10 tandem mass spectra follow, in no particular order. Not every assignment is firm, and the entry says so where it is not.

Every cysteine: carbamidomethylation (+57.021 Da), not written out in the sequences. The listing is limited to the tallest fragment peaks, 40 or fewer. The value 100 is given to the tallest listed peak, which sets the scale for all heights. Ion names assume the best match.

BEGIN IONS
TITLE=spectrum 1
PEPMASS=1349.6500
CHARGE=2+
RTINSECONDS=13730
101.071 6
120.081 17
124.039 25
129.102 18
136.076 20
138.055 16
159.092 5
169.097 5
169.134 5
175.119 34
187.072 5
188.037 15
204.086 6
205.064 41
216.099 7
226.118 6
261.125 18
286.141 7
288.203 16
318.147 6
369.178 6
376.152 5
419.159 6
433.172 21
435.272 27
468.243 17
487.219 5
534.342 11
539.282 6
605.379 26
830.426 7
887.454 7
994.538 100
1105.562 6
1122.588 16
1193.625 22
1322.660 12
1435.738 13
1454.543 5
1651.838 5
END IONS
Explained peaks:
- y1 +R, 175.119
- y2 +L, 288.203
- y3 +F, 435.272
- y4 +V, 534.342
- y5 +A, 605.379
- y8 +PYE, 994.538
- y9 +Q, 1122.588
- y10 +A, 1193.625
- y11 +E, 1322.660
- y12 +L, 1435.738
- y14 +TD, 1651.838
- b2 +GM(+15.99), 205.064
- b3 +L, 318.147
- b4 +D, 433.172
- y9-NH3, 1105.562
- b4-CH4SO, 369.178
- b5-CH4SO, 468.243
- b6-CH4SO, 539.282
- internal-AD, 187.072
- internal-QP, 226.118
- internal-M(+15.99)L, 261.125
- internal-DVA, 286.141
- internal-M(+15.99)LD, 376.152
- imm. Q, 101.071
- imm. F, 120.081
- imm. Y, 136.076
Likeliest peptide: GM(+15.99)LDVADESLTDLEAQPYEAVFLR
Confidence: very high, 99%
Next best: n/a

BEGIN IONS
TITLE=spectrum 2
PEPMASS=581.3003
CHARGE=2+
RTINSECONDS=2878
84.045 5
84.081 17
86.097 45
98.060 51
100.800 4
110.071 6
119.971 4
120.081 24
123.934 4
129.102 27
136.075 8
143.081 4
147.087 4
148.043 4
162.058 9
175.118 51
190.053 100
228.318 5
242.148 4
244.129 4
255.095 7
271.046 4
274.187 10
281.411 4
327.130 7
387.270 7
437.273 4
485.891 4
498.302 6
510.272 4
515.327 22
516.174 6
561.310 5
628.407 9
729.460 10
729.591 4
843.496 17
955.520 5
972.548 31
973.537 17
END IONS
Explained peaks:
- y1 +R, 175.118
- y2 +V, 274.187
- y3 +L, 387.270
- y4 +Q, 515.327
- y5 +L, 628.407
- y6 +T, 729.460
- y7 +N, 843.496
- y8 +E, 972.548
- b1 +(+42.01)-M(+15.99), 190.053
- y4-NH3, 498.302
- y8-NH3, 955.520
- b2-CH4SO, 255.095
- b4-H2O, 516.174
- a1, 162.058
- internal-LQ, 242.148
- imm. E-H2O, 84.045
- imm. L/I, 86.097
Likeliest peptide: (+42.01)-M(+15.99)ENTLQLVR
Confidence: very high, 99%
Next best: n/a

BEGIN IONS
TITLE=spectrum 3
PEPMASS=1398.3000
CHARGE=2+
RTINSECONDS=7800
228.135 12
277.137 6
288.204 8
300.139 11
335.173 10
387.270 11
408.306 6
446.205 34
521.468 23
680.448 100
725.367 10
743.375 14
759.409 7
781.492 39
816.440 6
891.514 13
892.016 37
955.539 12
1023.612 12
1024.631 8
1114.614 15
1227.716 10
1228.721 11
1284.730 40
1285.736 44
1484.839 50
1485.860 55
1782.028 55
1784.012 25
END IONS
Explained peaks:
- y2 +LR, 288.204
- y3 +V, 387.270
- y6 +PPV, 680.448
- y7 +T, 781.492
- y9 +EI, 1023.612
- y11 +GF, 1227.716
- y12 +G, 1284.730
- y14 +SL, 1484.839
- y17 +PTV, 1782.028
- y17²⁺, 891.514
- y18²⁺ +Q, 955.539
- internal-VQ, 228.135
- internal-MSVQ, 446.205
- y11 iso1, 1228.721
- y12 iso1, 1285.736
Likeliest peptide: (+42.01)-LATLKMSVQPTVSLGGFEITPPVVLR
Confidence: high, 90%
Next best: n/a

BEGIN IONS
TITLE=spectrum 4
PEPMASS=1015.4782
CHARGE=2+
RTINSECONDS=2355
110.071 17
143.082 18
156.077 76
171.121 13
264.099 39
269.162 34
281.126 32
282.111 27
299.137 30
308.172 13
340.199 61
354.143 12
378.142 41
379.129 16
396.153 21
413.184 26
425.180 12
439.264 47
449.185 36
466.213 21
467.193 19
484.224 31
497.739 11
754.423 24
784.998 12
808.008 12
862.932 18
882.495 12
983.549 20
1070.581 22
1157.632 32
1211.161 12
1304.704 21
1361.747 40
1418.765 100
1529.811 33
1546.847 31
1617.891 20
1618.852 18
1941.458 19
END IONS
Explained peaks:
- y1 +H, 156.077
- y2 +L, 269.162
- y3 +A, 340.199
- y4 +V, 439.264
- y7 +DTV, 754.423
- b2 +(+42.01)-QQ, 299.137
- b3 +N, 413.184
- b4 +A, 484.224
- b2-H2O, 281.126
- b2-NH3, 282.111
- b3-NH3, 396.153
- b4-H2O, 466.213
- b4-NH3, 467.193
- a1, 143.082
- imm. H, 110.071
Likeliest peptide: (+42.01)-QQNAQGGFSSTQDTVVALH
Confidence: high, 90%
Next best: n/a

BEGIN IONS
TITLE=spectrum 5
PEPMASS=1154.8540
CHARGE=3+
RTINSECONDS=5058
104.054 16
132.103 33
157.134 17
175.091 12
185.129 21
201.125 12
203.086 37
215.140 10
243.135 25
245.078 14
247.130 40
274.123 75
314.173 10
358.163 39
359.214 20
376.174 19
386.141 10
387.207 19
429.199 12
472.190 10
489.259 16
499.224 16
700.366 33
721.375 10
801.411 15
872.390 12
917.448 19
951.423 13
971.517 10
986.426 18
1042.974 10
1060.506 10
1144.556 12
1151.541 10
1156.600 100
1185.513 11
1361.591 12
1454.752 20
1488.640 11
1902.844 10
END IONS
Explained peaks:
- y1 +L, 132.103
- y2 +D, 247.130
- y3 +E, 376.174
- y4 +L, 489.259
- y10, 1060.506
- y13 +GED, 1361.591
- b2 +MA, 203.086
- b3 +A, 274.123
- b4 +I, 387.207
- b9, 917.448
- b18²⁺, 951.423
- y3-H2O, 358.163
- b19-NH3²⁺, 986.426
- b20-NH3²⁺, 1042.974
- a2, 175.091
- a4, 359.214
- internal-AI-CO, 157.134
- internal-AI, 185.129
- internal-IS, 201.125
- internal-LE-CO, 215.140
- internal-LE, 243.135
- internal-ED, 245.078
- internal-ALE, 314.173
- internal-ALED, 429.199
- imm. M, 104.054
Likeliest peptide: MAAISESNINLCGSHCGVSIGEDGPSQMALEDL
Confidence: high, 90%
Next best: n/a

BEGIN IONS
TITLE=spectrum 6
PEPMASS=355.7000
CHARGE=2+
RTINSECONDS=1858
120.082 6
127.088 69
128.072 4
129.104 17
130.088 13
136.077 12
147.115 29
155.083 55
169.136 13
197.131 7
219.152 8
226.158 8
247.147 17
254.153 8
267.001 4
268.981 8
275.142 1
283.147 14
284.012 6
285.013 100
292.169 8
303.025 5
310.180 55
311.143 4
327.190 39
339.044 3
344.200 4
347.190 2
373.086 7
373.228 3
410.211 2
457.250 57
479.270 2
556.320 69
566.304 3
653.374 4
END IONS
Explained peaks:
- y1 +K, 147.115
- y2 +Y, 310.180
- y3 +F, 457.250
- y4 +V, 556.320
- y5 +P, 653.374
- y5²⁺, 327.190
- b2 +GP, 155.083
- b3 +V, 254.153
- y1-H2O, 129.104
- y1-NH3, 130.088
- y2-H2O, 292.169
- a2, 127.088
- a3, 226.158
- parent-NH3²⁺, 347.190
- internal-PV-CO, 169.136
- internal-PV, 197.131
- internal-VF-CO, 219.152
- internal-VF, 247.147
- internal-FY-CO, 283.147
- internal-FY, 311.143
- internal-PVF, 344.200
- internal-VFY, 410.211
- imm. F, 120.082
- imm. Y, 136.077
Likeliest peptide: GPVFYK
Confidence: very high, 99%
Next best: n/a

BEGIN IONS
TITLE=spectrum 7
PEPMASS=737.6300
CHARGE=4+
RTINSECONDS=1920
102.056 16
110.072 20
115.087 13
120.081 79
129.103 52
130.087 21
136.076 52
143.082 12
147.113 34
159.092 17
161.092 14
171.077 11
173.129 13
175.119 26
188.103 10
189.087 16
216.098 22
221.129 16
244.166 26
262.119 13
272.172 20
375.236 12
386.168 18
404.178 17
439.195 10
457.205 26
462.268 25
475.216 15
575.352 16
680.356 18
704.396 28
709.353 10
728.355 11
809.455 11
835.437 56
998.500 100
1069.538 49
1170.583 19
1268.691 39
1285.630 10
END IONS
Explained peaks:
- y1 +R, 175.119
- y3 +SL, 375.236
- y4 +S, 462.268
- y5 +L, 575.352
- y6 +E, 704.396
- y7 +M, 835.437
- y8 +Y, 998.500
- y9 +A, 1069.538
- y10 +T, 1170.583
- internal-TS-CO, 161.092
- internal-TS-H2O, 171.077
- internal-TS, 189.087
- imm. E, 102.056
- imm. F, 120.081
- imm. Y, 136.076
Likeliest peptide: QKFQ(+0.98)GRVTITRDTSASTAYMELSSLR
Confidence: low, 40%
Next best: Q(+0.98)KFQGRVTITRDTSASTAYMELSSLR [very low, 30%]; QKFQGRVTITRDTSASTAYMELSSLR selected as M+1 [very low, 15%]

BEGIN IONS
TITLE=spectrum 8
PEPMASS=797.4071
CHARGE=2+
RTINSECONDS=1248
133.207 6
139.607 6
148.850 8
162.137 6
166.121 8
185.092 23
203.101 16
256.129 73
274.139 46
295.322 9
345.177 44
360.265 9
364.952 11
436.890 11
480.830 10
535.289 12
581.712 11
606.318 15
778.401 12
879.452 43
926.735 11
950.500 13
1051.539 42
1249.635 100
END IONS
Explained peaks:
- y5, 535.289
- y6 +A, 606.318
- y8 +TA, 778.401
- y9 +T, 879.452
- y10 +A, 950.500
- y11 +T, 1051.539
- y13 +PT, 1249.635
- b2 +TT, 203.101
- b3 +A, 274.139
- b4 +A, 345.177
- b2-H2O, 185.092
- b3-H2O, 256.129
Likeliest peptide: TTAAPTTATTAASTTAR
Confidence: very high, 99%
Next best: n/a

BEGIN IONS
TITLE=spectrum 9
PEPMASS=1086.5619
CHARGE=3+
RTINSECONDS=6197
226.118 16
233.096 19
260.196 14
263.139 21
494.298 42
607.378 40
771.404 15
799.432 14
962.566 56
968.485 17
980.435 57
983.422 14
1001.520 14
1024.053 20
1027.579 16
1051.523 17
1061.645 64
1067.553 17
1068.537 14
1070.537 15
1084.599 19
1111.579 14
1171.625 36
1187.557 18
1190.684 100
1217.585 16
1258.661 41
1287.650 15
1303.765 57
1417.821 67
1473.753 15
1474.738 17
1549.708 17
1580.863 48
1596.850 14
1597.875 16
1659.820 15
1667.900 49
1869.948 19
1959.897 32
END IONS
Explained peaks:
- y2 +LK, 260.196
- y4 +SF, 494.298
- y5 +L, 607.378
- y8 +QNI, 962.566
- y9 +V, 1061.645
- y10 +E, 1190.684
- y11 +L, 1303.765
- y12 +N, 1417.821
- y13 +Y, 1580.863
- y14 +S, 1667.900
- y16 +DS, 1869.948
- b16-H2O, 1659.820
- internal-TM, 233.096
Likeliest peptide: (+42.01)-AACRLASKGKTMADSSYNLEVQNILSFLK
Confidence: high, 85%
Next best: n/a

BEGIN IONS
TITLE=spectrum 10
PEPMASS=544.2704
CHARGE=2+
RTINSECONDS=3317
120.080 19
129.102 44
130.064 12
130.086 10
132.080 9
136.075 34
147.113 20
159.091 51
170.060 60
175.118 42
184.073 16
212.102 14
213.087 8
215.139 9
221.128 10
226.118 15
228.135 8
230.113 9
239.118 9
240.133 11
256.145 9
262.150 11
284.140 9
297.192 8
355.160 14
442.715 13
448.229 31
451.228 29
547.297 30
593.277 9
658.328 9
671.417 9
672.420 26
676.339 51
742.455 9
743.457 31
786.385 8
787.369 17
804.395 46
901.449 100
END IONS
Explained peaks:
- y1 +R, 175.118
- y2 +S, 262.150
- y3 +W, 448.229
- y4 +V, 547.297
- y5 +E, 676.339
- y6 +Q, 804.395
- y7 +P, 901.449
- y7²⁺, 451.228
- b2 +WP, 284.140
- y5-H2O, 658.328
- y6-H2O, 786.385
- y6-NH3, 787.369
- y7-NH3²⁺, 442.715
- a2, 256.145
- internal-PQ, 226.118
- internal-PQE, 355.160
- imm. W, 159.091
Likeliest peptide: WPQEVWSR
Confidence: very high, 99%
Next best: n/a

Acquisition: organism=Homo sapiens. Ion dissociation was performed by HCD.